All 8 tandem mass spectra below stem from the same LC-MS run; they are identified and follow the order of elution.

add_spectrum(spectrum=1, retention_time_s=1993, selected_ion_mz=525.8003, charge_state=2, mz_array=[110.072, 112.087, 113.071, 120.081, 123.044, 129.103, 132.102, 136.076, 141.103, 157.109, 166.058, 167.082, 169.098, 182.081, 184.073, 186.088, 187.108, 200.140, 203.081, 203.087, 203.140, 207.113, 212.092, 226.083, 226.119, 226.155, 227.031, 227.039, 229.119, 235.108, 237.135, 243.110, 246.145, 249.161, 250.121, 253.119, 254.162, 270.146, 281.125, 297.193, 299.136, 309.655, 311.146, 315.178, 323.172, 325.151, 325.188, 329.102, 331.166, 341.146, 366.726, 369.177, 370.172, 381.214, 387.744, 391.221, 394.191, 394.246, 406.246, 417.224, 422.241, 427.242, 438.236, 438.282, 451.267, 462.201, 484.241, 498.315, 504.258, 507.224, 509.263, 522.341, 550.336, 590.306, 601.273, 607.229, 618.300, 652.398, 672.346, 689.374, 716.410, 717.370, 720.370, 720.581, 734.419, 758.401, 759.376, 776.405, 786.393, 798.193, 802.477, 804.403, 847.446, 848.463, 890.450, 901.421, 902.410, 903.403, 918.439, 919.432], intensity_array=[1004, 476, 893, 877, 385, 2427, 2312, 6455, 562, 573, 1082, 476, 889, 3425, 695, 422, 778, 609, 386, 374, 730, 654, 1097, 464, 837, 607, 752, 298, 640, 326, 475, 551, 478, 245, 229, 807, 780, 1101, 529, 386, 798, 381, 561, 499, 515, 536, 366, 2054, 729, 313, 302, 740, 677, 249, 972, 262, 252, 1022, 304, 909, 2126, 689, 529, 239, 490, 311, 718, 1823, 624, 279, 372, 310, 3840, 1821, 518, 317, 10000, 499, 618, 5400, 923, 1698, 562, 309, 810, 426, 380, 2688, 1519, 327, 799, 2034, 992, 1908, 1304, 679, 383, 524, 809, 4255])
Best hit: KPPGAVPSNAL 0.90
Elemental formula: C47H79N13O14
Intensity explained: 12%
Backbone bonds with an ion: 6 of 10
Peak annotations: 132.10 y1, 203.14 y2, 226.16 b2, 451.27 b5, 550.34 b6, 734.42 b8, 848.46 b9, 484.24 y5-NH3, 716.41 b8-H2O, 522.34 a6
Likely also present: RPYSNVSNL (2+, m/z 525.27): 246.15 y2, 254.16 b2, 417.22 b3, 504.26 b4, 618.30 b5, 717.37 b6, 804.40 b7, 918.44 b8

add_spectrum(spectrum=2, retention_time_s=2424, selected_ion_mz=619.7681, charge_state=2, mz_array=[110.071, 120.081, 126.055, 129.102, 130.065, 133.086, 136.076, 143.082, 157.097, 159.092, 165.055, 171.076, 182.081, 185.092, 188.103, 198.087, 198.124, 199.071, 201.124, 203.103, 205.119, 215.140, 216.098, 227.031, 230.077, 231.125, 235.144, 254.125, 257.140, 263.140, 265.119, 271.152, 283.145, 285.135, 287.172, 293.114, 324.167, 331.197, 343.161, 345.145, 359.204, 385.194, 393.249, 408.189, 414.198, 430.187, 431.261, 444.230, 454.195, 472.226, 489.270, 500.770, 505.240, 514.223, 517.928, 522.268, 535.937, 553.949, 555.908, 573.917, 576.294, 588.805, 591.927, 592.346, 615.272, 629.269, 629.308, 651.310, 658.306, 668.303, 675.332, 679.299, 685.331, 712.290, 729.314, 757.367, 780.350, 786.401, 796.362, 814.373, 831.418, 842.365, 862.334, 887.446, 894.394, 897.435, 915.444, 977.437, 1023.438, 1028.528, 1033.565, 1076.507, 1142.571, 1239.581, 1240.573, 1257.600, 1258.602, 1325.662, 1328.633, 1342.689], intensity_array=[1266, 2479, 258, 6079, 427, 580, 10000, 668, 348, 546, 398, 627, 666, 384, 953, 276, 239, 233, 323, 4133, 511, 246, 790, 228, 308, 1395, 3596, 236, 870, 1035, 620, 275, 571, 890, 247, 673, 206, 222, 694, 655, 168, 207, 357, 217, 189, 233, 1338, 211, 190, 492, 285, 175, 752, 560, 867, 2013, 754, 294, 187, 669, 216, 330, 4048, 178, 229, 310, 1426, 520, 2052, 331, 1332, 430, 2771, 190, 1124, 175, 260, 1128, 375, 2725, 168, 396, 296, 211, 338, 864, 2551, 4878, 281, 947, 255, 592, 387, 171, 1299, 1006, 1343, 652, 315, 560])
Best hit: NTCYKHFYY 0.95
Elemental formula: C59H75N13O15S
Intensity explained: 21%
Backbone bonds with an ion: 5 of 8
Peak annotations: 182.08 y1, 345.15 y2, 629.27 y4, 757.37 y5, 1023.44 y7, 216.10 b2, 894.39 b7, 198.09 b2-H2O, 199.07 b2-NH3, 729.31 b6-H2O, 188.10 a2, 576.29 int. YKHF, 110.07 H immonium, 120.08 F immonium, 136.08 Y immonium
Likely also present: YVYEYPSRY (2+, m/z 620.29): 263.14 b2, 522.27 y4, 685.33 y5, 814.37 y6, 977.44 y7, 1076.51 y8

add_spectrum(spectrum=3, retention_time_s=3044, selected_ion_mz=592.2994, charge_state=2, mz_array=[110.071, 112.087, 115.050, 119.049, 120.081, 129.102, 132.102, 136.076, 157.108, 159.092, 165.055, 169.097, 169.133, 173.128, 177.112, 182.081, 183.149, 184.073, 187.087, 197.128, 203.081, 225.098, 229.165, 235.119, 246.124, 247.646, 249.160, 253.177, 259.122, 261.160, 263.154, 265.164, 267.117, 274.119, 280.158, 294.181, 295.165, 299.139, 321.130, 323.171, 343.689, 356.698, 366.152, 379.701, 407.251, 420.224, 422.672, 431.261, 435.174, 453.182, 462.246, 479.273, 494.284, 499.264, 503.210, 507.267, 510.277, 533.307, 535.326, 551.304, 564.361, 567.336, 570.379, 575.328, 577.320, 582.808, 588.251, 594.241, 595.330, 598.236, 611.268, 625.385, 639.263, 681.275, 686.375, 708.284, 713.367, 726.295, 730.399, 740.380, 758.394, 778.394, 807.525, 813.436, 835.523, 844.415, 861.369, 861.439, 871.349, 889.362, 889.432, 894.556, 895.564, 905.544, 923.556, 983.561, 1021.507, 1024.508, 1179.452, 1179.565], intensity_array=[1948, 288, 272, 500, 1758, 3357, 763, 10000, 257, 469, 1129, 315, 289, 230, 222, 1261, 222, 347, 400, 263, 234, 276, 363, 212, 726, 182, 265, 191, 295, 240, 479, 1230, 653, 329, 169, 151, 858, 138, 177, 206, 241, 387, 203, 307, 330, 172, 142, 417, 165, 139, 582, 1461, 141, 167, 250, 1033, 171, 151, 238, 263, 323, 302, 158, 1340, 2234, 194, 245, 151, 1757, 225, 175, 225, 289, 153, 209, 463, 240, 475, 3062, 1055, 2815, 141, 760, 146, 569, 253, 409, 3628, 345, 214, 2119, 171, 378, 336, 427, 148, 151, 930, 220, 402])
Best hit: RIHSTYMYL 0.99
Elemental formula: C54H82N14O14S
Intensity explained: 48%
Backbone bonds with an ion: 6 of 8
Peak annotations: 132.10 y1, 295.17 y2, 407.25 b3, 494.28 b4, 247.65 b4(2+), 595.33 b5, 758.39 b6, 379.70 b6(2+), 889.43 b7, 577.32 b5-H2O, 740.38 b6-H2O, 567.34 a5, 730.40 a6, 861.44 a7, 110.07 H immonium, 112.09 R-NH3 immonium, 136.08 Y immonium

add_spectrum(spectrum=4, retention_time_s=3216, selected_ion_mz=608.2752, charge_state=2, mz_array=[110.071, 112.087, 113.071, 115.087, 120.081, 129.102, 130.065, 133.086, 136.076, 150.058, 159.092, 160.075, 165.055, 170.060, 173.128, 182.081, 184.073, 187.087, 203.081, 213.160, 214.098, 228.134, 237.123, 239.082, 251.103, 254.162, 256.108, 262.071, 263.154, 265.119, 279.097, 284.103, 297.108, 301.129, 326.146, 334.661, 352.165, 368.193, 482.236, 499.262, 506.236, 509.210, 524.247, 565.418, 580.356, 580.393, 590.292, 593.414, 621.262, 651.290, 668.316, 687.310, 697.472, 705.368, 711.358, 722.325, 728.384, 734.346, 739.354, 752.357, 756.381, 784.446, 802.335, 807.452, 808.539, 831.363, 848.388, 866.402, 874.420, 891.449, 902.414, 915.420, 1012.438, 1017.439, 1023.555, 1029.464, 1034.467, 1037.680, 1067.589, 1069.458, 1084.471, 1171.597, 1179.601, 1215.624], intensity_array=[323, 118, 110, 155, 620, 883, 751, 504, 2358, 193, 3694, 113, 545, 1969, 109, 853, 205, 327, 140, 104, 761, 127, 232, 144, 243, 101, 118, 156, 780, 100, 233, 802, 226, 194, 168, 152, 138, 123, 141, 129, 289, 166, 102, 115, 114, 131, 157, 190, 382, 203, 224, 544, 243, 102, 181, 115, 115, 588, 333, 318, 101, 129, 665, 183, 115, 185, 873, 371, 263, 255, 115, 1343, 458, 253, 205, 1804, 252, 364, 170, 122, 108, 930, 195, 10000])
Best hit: WNLDRAYDY 0.99
Elemental formula: C56H74N14O17
Intensity explained: 35%
Backbone bonds with an ion: 7 of 8
Peak annotations: 182.08 y1, 297.11 y2, 687.31 y5, 802.34 y6, 915.42 y7, 1029.46 y8, 301.13 b2, 756.38 b6, 1034.47 b8, 279.10 y2-H2O, 1012.44 y8-NH3, 506.24 y8-H2O(2+), 284.10 b2-NH3, 668.32 b5-NH3, 334.66 b5-NH3(2+), 739.35 b6-NH3, 902.41 b7-NH3, 1017.44 b8-NH3, 728.38 a6, 499.26 int. NLDR, 112.09 R-NH3 immonium, 136.08 Y immonium, 159.09 W immonium

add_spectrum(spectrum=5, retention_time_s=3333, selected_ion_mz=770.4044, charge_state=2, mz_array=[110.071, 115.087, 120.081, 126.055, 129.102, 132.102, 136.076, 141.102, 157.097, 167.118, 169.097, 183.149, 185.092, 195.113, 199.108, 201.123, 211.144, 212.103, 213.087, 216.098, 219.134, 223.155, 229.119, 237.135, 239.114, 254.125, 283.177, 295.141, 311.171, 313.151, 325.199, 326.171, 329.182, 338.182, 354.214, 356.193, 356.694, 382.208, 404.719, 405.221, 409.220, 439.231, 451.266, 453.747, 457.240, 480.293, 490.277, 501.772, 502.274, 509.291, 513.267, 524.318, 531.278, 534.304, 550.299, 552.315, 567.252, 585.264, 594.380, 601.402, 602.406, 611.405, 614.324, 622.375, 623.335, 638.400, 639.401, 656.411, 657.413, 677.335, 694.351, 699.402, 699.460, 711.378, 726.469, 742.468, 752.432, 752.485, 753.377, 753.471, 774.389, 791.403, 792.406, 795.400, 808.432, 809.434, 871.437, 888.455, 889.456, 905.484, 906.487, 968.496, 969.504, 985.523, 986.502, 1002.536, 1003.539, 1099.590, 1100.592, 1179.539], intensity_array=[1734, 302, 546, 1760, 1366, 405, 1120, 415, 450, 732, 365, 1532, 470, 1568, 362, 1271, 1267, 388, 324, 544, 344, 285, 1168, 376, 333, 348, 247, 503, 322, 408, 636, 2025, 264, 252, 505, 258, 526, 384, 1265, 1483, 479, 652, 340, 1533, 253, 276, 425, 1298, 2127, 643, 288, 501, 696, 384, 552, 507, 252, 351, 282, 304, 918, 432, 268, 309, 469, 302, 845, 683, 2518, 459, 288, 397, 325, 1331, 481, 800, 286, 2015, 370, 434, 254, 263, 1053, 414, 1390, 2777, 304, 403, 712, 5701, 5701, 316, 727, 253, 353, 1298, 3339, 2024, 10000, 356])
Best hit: SPSGGAAGPLLTPSQSL 0.90
Elemental formula: C66H110N18O24
Intensity explained: 6%
Backbone bonds with an ion: 6 of 16
Peak annotations: 132.10 y1, 219.13 y2, 531.28 y5, 185.09 b2, 585.26 b8, 795.40 b10, 201.12 y2-H2O, 329.18 y3-H2O, 513.27 y5-H2O, 567.25 b8-H2O, 157.10 a2

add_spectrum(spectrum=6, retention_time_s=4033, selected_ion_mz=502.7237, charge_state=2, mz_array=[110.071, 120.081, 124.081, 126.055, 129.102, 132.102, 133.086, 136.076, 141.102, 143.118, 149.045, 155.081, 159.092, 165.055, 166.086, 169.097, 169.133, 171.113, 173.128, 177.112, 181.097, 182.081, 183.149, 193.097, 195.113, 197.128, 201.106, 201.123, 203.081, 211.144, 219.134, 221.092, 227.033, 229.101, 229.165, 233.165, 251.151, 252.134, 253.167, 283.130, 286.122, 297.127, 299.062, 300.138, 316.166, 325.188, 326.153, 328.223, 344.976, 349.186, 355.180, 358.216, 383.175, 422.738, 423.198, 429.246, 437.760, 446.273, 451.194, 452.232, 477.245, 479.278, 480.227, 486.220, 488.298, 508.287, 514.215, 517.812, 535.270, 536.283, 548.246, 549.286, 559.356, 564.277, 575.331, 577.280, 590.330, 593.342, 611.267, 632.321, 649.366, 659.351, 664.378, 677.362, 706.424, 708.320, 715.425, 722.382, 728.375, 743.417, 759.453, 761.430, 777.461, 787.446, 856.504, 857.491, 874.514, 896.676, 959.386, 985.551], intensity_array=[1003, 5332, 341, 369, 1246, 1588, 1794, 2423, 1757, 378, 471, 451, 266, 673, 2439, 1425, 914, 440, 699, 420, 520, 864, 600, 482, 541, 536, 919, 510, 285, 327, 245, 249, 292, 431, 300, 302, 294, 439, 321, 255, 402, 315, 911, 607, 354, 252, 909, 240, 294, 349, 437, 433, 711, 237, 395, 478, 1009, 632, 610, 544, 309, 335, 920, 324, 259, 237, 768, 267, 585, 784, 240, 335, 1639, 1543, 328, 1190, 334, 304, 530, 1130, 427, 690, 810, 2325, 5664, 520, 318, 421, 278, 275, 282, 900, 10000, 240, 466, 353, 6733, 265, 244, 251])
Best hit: MPPPPGMMF 0.90
Elemental formula: C46H69N9O10S3
Intensity explained: 14%
Backbone bonds with an ion: 5 of 8
Peak annotations: 166.09 y1, 297.13 y2, 229.10 b2, 326.15 b3, 577.28 b6, 708.32 b7, 201.11 a2, 549.29 a6, 120.08 F immonium

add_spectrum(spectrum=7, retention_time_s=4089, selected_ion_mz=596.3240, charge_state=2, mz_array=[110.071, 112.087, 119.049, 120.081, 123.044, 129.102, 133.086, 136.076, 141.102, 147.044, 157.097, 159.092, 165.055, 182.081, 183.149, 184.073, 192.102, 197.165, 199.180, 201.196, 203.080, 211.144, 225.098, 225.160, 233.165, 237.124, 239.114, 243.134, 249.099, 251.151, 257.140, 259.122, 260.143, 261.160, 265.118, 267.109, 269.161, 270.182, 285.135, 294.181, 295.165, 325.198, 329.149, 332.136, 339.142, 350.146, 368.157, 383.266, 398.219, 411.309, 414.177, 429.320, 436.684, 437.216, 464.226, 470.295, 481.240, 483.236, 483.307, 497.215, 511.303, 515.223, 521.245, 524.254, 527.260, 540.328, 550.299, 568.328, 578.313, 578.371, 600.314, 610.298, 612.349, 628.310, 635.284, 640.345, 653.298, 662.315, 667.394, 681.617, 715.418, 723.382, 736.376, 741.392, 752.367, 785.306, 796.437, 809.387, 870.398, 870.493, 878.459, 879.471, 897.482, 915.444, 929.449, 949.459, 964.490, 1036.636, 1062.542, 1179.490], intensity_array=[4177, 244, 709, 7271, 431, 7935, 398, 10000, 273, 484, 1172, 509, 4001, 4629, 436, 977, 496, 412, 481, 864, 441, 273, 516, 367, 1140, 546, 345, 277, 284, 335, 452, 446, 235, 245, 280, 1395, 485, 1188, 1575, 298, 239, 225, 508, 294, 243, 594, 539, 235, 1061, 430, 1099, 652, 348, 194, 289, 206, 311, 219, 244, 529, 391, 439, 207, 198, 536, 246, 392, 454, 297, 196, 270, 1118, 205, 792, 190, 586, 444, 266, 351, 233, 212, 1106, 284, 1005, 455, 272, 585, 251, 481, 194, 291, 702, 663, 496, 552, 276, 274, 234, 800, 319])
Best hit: GVILFHETLY 0.99
Elemental formula: C58H86N12O15
Intensity explained: 61%
Backbone bonds with an ion: 8 of 9
Peak annotations: 182.08 y1, 295.17 y2, 662.32 y5, 809.39 y6, 157.10 b2, 270.18 b3, 383.27 b4, 667.39 b6, 796.44 b7, 897.48 b8, 325.20 b6-H2O(2+), 879.47 b8-H2O, 129.10 a2, 233.17 int. LF-CO, 239.11 int. HE-CO, 249.10 int. HE-H2O, 257.14 int. FH-CO, 261.16 int. LF, 267.11 int. HE, 285.14 int. FH, 350.15 int. HET-H2O, 368.16 int. HET, 398.22 int. LFH, 414.18 int. FHE, 481.24 int. HETL, 511.30 int. ILFH, 515.22 int. FHET, 527.26 int. LFHE, 110.07 H immonium, 120.08 F immonium, 136.08 Y immonium

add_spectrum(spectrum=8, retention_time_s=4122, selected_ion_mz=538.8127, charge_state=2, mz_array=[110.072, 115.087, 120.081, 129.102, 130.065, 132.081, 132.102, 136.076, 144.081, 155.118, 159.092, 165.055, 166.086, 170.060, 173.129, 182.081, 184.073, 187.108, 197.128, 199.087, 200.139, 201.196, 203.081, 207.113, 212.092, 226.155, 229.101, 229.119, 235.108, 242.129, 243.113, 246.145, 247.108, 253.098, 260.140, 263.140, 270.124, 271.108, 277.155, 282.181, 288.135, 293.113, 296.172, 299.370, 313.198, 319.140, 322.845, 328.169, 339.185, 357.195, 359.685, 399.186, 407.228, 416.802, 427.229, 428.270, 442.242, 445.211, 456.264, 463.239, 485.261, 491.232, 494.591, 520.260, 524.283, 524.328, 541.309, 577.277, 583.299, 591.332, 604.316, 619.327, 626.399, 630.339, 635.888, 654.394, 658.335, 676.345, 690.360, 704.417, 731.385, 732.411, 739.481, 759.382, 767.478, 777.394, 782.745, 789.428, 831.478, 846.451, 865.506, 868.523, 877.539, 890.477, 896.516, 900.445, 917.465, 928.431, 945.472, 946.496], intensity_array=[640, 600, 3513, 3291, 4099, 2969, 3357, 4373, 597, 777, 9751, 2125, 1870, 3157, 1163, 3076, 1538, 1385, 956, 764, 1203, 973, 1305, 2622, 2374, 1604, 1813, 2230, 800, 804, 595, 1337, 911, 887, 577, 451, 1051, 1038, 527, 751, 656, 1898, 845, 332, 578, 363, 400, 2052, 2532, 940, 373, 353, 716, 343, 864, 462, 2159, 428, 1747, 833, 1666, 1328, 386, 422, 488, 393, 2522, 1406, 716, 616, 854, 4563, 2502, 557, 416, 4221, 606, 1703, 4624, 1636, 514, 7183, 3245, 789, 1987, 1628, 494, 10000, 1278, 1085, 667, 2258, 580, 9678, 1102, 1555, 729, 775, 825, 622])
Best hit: KPMVYLVNL 0.99
Elemental formula: C51H85N11O12S
Intensity explained: 20%
Backbone bonds with an ion: 7 of 8
Peak annotations: 132.10 y1, 246.15 y2, 226.16 b2, 357.20 b3, 456.26 b4, 619.33 b5, 732.41 b6, 831.48 b7, 229.12 y2-NH3, 339.19 b3-H2O, 428.27 a4, 591.33 a5, 704.42 a6, 136.08 Y immonium

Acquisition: The sample originates from Homo sapiens. Proteogenomic study of the MHC class I immunopeptidome of primary non-small cell lung cancer tumors, using sample-specific RNA-seq databases to identify MHC I-associated peptides and classify them as mutated or unmutated tumor antigens. All runs are tumor samples from individual patients, some injected twice, with no treatment or control groups. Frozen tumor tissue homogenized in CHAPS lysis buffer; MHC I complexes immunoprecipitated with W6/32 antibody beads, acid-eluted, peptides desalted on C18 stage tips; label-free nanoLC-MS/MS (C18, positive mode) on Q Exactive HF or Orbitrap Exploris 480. Conditions of this sample: material: lung tumor tissue; clinical group: non-small cell lung carcinoma; extract: MHC class I immunoprecipitation (W6/32), eluted peptides. No digest: the peptides were measured without adding a protease.